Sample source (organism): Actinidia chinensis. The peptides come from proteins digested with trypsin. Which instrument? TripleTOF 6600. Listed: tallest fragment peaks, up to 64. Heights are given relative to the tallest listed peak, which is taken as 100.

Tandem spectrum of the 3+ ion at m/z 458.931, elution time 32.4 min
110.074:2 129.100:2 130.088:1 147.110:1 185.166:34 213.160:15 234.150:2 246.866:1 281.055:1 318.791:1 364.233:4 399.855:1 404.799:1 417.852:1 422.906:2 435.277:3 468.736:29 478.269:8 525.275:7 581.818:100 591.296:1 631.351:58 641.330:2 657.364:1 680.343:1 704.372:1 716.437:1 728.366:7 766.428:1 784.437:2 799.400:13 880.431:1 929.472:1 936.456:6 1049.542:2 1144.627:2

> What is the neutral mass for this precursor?
From (m/z − 1.00728) × 3 we get 1373.771 Da.

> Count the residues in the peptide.
It has 12 residues.

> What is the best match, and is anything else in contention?
IVLLHASYPFSK
Reliability: 0.99
Other contenders: none close

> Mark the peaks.
imm(H) (110.07), y1-NH3 (130.09), a2 (185.17), b2 (213.16), int. LLH (364.23), y8 2+ (468.74), y4 (478.27), y9 2+ (525.28), y10 2+ (581.82), y11 2+ (631.35), y5 (641.33), y6 (728.37), y7 (799.40), y8 (936.46), y9 (1049.54), y10-H2O (1144.63)

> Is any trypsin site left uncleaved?
No.